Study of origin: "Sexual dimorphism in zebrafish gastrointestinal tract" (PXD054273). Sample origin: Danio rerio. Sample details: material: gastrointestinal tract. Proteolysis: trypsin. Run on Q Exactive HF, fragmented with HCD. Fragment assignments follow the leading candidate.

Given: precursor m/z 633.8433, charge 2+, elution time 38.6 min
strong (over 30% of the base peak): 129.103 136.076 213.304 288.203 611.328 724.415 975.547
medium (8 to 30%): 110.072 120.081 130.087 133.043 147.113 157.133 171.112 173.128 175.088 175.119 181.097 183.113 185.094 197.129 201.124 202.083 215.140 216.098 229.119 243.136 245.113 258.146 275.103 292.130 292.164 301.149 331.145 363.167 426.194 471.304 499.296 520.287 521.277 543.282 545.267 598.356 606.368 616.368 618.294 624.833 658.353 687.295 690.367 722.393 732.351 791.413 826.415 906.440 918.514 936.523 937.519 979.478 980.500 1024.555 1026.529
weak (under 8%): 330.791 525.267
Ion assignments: [(110.072, "imm H"), (175.119, "y1"), (215.140, "a2"), (243.136, "b2"), (288.203, "y2"), (301.149, "int SNV"), (426.194, "b4-H2O"), (525.267, "b5-H2O"), (543.282, "b5"), (611.328, "y5"), (624.833, "precursor-H2O^2+"), (724.415, "y6"), (937.519, "y8"), (979.478, "b9"), (1024.555, "y9")]
Likeliest peptide: ELSNVLHADIR [very high]
Modifications: none
Elemental formula: C54H91N17O18
Monoisotopic mass: 1265.6728 Da
Error: -0.6 ppm
Matched intensity: 29%
Bonds covered: 6 of 10
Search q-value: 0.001
Protein's organism: Danio rerio